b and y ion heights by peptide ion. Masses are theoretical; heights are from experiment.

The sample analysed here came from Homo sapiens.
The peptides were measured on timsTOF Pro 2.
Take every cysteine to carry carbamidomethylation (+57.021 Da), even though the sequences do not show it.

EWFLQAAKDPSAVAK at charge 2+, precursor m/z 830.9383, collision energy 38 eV
218.150 → 10 (y(2))
316.129 → 21 (b(2))
317.218 → 17 (y(3))
463.198 → 12 (b(3))
572.340 → 100 (y(6))
576.282 → 16 (b(4))
687.367 → 20 (y(7))
704.340 → 18 (b(5))
775.377 → 15 (b(6))
815.462 → 14 (y(8))
846.414 → 14 (b(7))
886.499 → 19 (y(9))
957.536 → 23 (y(10))
974.509 → 14 (b(8))
1085.595 → 12 (y(11))
1089.536 → 22 (b(9))
1198.679 → 3 (y(12))
1273.621 → 8 (b(11))
1344.658 → 8 (b(12))
1345.747 → 5 (y(13))
1443.727 → 5 (b(13))
1514.764 → 9 (b(14))

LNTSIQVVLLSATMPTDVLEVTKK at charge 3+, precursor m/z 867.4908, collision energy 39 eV
228.134 → 58 (b(2))
329.182 → 45 (b(3))
416.214 → 43 (b(4))
466.277 → 36 (y(8)^2+)
529.298 → 14 (b(5))
565.327 → 53 (y(10)^2+)
630.847 → 100 (y(11)^2+)
657.357 → 50 (b(6))
716.889 → 41 (y(13)^2+)
756.425 → 38 (b(7))
760.405 → 39 (y(14)^2+)
816.519 → 23 (y(7))
816.948 → 42 (y(15)^2+)
855.493 → 29 (b(8))
873.490 → 28 (y(16)^2+)
923.024 → 33 (y(17)^2+)
931.546 → 14 (y(8))
968.578 → 10 (b(9))
972.558 → 54 (y(18)^2+)
1032.594 → 44 (y(9))
1036.587 → 54 (y(19)^2+)
1081.662 → 4 (b(10))
1093.129 → 63 (y(20)^2+)
1129.646 → 32 (y(10))
1136.645 → 37 (y(21)^2+)
1187.169 → 5 (y(22)^2+)
1244.191 → 46 (y(23)^2+)
1260.687 → 27 (y(11))
1340.778 → 26 (b(13))
1361.734 → 42 (y(12))
1519.804 → 14 (y(14))

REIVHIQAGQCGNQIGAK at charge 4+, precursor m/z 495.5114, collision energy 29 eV
218.150 → 59 (y(2))
275.171 → 68 (y(3))
318.185 → 76 (b(5)^2+)
388.255 → 34 (y(4))
438.756 → 100 (b(7)^2+)
474.275 → 30 (b(8)^2+)
498.303 → 58 (b(4))
502.785 → 57 (b(9)^2+)
516.314 → 55 (y(5))
552.267 → 26 (y(11)^2+)
566.815 → 39 (b(10)^2+)
630.357 → 57 (y(6))
635.362 → 30 (b(5))
675.341 → 52 (b(12)^2+)
687.378 → 55 (y(7))
748.446 → 47 (b(6))
876.505 → 35 (b(7))
1004.564 → 12 (b(9))
1132.622 → 24 (b(10))

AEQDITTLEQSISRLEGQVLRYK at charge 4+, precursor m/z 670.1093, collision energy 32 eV
329.146 → 39 (b(3))
444.173 → 36 (b(4))
496.780 → 45 (y(8)^2+)
557.257 → 31 (b(5))
579.361 → 37 (y(4))
674.888 → 4 (y(11)^2+)
678.430 → 22 (y(5))
731.430 → 39 (y(12)^2+)
774.946 → 100 (y(13)^2+)
806.488 → 21 (y(6))
838.976 → 24 (y(14)^2+)
863.510 → 62 (y(7))
903.497 → 35 (y(15)^2+)
960.039 → 36 (y(16)^2+)
1001.479 → 29 (b(9))
1010.563 → 32 (y(17)^2+)
1061.087 → 35 (y(18)^2+)
1117.629 → 43 (y(19)^2+)
1175.142 → 26 (y(20)^2+)